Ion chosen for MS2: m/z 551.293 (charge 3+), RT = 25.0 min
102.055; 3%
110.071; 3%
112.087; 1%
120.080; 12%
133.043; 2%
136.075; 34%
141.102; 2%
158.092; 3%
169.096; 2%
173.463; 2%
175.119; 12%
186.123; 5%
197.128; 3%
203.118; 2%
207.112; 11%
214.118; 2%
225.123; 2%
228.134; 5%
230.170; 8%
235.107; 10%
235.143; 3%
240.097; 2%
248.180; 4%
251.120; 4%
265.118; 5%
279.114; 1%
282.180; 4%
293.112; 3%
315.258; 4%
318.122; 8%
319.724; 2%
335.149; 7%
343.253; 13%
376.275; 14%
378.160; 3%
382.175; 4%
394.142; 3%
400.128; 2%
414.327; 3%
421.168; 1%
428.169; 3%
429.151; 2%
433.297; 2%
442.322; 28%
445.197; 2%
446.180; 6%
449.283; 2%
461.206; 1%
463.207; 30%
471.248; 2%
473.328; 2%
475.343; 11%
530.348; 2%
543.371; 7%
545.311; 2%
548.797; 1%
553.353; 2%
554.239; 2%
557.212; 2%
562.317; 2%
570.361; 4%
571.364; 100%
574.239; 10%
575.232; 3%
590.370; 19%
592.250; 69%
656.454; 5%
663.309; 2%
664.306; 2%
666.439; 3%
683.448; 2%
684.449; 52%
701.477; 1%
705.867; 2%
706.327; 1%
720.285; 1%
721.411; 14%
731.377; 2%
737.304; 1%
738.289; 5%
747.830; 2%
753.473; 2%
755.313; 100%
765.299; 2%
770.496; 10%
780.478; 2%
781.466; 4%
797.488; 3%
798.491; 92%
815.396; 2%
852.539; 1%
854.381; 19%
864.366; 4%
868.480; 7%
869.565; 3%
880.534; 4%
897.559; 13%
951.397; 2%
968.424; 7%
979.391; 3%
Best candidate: [+229.1629]-LVELNVYEQC[+57.0215]R (secure, 99%)
Modified residues: a TMT 6/10/11-plex tag on the N-terminus and carbamidomethylation on C10
Formula: C69[13C]4H119N18[15N]O22S
Calculated mass: 1650.8602 Da
Intensity explained: 77%
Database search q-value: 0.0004
Taxon: Chaetomium thermophilum
Precursor neutral mass: 1650.857 Da
Peak labels:
  175.119 y1
  335.149 y2
  463.207 y3
  592.250 y4
  755.313 y5
  378.160 y5^2
  854.381 y6
  968.424 y7
  343.253 b1
  442.322 b2
  571.364 b3
  684.449 b4
  798.491 b5
  897.559 b6
  158.092 y1-NH3
  318.122 y2-NH3
  445.197 y3-H2O
  446.180 y3-NH3
  574.239 y4-H2O
  737.304 y5-H2O
  738.289 y5-NH3
  951.397 y7-NH3
  553.353 b3-H2O
  666.439 b4-H2O
  780.478 b5-H2O
  781.466 b5-NH3
  880.534 b6-NH3
  315.258 a1
  414.327 a2
  543.371 a3
  656.454 a4
  770.496 a5
  869.565 a6
  186.123 int NV-CO
  214.118 int NV
  228.134 int LN
  265.118 int YE-CO
  293.112 int YE
  421.168 int YEQ
  102.055 Imm-E
  112.087 Imm-R-NH3
  133.043 Imm-C(cam)
  136.075 Imm-Y
  230.170 whole tag

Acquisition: The analysed material came from Thermochaetoides thermophila. The sample: strain: CGMCC 3.17990; material: mycelium; medium: CCM medium; time: 3 days growth; temperature: 30, 50 and 55 °C mixed in one TMT set; fraction: 2. Protease: trypsin. Mass spectrometer Q Exactive Plus, fragmentation HCD.